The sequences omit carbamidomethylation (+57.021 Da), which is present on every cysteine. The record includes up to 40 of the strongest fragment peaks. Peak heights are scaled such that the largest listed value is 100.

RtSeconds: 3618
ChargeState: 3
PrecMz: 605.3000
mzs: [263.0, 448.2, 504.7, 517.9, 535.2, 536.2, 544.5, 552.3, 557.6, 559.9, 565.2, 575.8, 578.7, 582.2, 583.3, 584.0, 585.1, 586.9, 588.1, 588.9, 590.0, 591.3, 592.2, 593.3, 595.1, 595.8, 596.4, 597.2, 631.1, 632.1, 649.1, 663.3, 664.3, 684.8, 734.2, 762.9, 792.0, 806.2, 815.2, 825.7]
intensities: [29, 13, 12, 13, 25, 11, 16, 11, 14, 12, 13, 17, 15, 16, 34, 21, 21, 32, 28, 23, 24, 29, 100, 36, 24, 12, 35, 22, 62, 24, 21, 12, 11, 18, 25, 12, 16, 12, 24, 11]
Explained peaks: [(448.2, "y4"), (535.2, "y5 +S"), (792.0, "y7 +QE"), (592.2, "y10^2 +DFE"), (649.1, "y11^2 +L"), (815.2, "y14^2 +YVA"), (631.1, "b6"), (575.8, "b10^2"), (583.3, "y10-18^2"), (517.9, "b5 or y5-17"), (536.2, "y5+i"), (632.1, "b6+i")]
Proposed peptide: LAYVALDFEQESETAK (99%)
Modified residues: none | Theoretical neutral mass: 1812.8782 Da | Intensity explained: 40% | Cleavages seen: 7 of 15 | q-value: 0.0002 | Neutral mass: 1812.878 Da

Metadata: Cleavage enzyme: trypsin. Tandem mass spectra were obtained by CID. Low-resolution MS/MS; allow 0.5 m/z on fragment masses.